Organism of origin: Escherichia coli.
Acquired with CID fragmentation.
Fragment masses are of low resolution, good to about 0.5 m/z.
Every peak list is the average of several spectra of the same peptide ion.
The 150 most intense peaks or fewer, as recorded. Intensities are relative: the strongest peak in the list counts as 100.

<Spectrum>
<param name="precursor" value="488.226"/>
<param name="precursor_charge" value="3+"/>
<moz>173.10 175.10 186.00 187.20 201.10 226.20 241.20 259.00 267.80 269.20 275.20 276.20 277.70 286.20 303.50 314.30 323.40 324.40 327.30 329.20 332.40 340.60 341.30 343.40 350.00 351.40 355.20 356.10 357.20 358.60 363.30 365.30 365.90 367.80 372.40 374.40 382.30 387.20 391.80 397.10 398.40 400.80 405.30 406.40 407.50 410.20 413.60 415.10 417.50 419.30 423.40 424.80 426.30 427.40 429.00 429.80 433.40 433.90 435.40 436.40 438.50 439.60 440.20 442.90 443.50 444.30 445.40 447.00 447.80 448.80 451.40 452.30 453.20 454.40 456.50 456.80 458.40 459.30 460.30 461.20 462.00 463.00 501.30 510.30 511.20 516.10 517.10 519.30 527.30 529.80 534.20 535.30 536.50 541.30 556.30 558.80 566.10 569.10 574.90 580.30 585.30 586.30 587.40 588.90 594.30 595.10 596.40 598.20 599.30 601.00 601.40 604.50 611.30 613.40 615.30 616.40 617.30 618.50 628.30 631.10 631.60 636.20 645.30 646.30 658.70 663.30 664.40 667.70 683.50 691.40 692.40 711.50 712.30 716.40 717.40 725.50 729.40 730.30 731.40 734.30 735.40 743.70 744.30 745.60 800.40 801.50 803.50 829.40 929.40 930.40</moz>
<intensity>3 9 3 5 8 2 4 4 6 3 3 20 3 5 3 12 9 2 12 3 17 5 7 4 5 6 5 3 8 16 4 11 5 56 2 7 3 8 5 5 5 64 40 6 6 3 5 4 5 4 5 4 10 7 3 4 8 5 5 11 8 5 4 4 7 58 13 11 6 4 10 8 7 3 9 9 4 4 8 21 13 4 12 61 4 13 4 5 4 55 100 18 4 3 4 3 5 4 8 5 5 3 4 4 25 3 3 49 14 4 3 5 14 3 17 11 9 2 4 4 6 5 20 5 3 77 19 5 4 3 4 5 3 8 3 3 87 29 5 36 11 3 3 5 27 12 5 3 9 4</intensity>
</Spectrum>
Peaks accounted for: 175.10: y1 +R, 276.20: y2 +T, 405.30: y3 +E, 534.20: y4 +E, 663.30: y5 +E, 332.40: y5++, 734.30: y6 +A, 367.80: y6++, 510.30: y9++ +PGM, 444.30: b3 +KWE, 541.30: b4 +P, 598.20: b5 +G, 729.40: b6 +M, 365.30: b6++, 800.40: b7 +A, 400.80: b7++, 929.40: b8 +E, 529.80: b9++ +E, 594.30: b10++ +E, 387.20: y3-H2O, 426.30: b3-H2O, 406.40: y3 13C, 445.40: b3 13C, 535.30: y4 13C, 599.30: b5 13C, 664.40: y5 13C, 730.30: b6 13C, 735.40: y6 13C, 801.50: b7 13C, 930.40: b8 13C
Rank 1: KWEPGMAEEETR
Match probability: 0.99
Backbone bonds with an ion: 9 of 11
From protein: Phosphoadenosine 5'-phosphosulfate reductase (cysH, P17854)
Position in protein: 220-231
Organism: Escherichia coli
Order not fixed by the main ion series: K1-E3